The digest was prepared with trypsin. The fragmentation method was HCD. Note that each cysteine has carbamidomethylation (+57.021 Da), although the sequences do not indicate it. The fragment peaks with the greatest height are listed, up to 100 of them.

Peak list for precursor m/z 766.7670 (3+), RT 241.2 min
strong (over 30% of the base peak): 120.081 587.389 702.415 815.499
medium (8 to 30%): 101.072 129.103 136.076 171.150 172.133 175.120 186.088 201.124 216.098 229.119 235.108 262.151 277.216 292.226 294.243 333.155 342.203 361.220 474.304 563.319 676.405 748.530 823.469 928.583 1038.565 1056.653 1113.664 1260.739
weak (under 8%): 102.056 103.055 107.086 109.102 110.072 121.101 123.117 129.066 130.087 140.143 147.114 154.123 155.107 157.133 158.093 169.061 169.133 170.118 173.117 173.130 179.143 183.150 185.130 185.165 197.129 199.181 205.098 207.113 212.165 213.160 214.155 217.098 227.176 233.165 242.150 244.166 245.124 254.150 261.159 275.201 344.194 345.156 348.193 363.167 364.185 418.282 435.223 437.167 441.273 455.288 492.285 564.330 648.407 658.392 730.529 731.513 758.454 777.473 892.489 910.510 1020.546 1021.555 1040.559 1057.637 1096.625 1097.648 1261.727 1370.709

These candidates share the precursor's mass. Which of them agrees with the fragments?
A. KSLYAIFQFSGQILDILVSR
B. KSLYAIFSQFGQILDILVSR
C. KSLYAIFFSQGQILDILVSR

B, peptide KSLYAIFSQFGQILDILVSR. b and y ions with a match: 15 for A, 18 for B and 15 for C.

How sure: high
Fragment matches: 101.072 (immonium Q), 120.081 (immonium F), 136.076 (immonium Y), 157.133 (internal AI-CO), 158.093 (y1-NH3), 173.130 (internal SL-CO), 175.120 (y1), 185.130 (internal AI), 185.165 (internal LV-CO), 186.088 (internal GQ), 199.181 (internal IL-CO), 201.124 (internal SL), 205.098 (internal FG), 207.113 (internal YA-CO), 213.160 (internal LV), 214.155 (internal QI-CO), 216.098 (internal SQ), 227.176 (internal IL), 229.119 (internal LD), 233.165 (internal IF-CO), 235.108 (internal YA), 242.150 (internal QI), 245.124 (y2-NH3), 261.159 (internal IF), 262.151 (y2), 333.155 (internal QFG), 342.203 (internal ILD), 344.194 (y3-NH3), 345.156 (internal FSQ-H2O), 348.193 (internal LYA), 361.220 (y3), 363.167 (internal FSQ), 364.185 (internal SLY), 435.223 (internal SLYA), 441.273 (internal DILV), 455.288 (internal ILDI), 474.304 (y4), 492.285 (b4), 563.319 (b5), 587.389 (y5), 648.407 (a6), 658.392 (b6-H2O), 676.405 (b6), 702.415 (y6), 815.499 (y7), 823.469 (b7), 892.489 (b8-H2O), 910.510 (b8), 928.583 (y8), 1020.546 (b9-H2O), 1038.565 (b9), 1056.653 (y9), 1113.664 (y10), 1260.739 (y11), 1370.709 (b12)